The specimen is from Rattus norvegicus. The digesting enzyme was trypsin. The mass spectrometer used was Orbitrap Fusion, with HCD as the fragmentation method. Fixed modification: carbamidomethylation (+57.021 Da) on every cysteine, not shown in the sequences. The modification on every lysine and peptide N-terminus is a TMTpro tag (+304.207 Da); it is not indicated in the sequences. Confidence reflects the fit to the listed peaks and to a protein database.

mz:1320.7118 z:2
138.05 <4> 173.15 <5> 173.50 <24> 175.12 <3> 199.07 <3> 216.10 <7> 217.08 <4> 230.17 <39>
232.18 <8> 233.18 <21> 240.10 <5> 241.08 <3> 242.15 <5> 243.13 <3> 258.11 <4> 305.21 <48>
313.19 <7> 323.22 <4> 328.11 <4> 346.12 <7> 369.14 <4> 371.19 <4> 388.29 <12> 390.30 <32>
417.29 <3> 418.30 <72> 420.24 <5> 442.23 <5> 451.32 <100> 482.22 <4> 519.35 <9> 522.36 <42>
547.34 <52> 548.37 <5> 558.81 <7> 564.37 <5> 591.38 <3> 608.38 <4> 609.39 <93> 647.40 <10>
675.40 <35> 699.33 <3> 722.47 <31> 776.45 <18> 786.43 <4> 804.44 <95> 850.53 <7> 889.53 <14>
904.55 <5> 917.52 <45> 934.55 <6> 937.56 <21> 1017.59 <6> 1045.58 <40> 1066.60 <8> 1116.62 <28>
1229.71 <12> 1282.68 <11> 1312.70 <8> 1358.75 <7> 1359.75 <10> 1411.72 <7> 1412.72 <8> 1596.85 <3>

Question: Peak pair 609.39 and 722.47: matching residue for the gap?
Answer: The spacing comes out at 113.08. That corresponds to leucine or isoleucine (L/I), residue mass 113.08.

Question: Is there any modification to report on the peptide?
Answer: The answer is no.

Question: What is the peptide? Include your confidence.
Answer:
1) LEQEIQALESEESQISAK, high

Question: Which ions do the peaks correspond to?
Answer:
y1: 451.32
y2: 522.36
y3: 609.39
y4: 722.47
y5: 850.53
y6: 937.56
y7: 1066.60
y9: 1282.68
y10: 1411.72
b1: 418.30
b2: 547.34
b3: 675.40
b4: 804.44
b5: 917.52
b6: 1045.58
b7: 1116.62
b8: 1229.71
b9: 1358.75
y3-18: 591.38
b4-18: 786.43
a1: 390.30
a2: 519.35
a3: 647.40
a4: 776.45
a5: 889.53
a6: 1017.59
internal ES-18: 199.07
internal SQ: 216.10
internal ES: 217.08
internal EQ-18: 240.10
internal IQ: 242.15
internal EI: 243.13
internal EQ: 258.11
internal IQA: 313.19
internal ESE-18: 328.11
internal ESE: 346.12
internal QEI: 371.19
internal EIQA: 442.23
whole tag: 305.21
b9 M+1: 1359.75
y10 M+1: 1412.72

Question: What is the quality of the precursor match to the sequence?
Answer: Error -2.3 ppm vs. calculated m/z 1320.7148.

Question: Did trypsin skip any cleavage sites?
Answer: No missed cleavages.

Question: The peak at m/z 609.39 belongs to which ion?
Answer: m/z 609.39 is y3: the last 3 residues (SAK), charge 1+.

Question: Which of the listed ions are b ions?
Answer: b1, b2, b3, b4, b5, b6, b7, b8 and b9.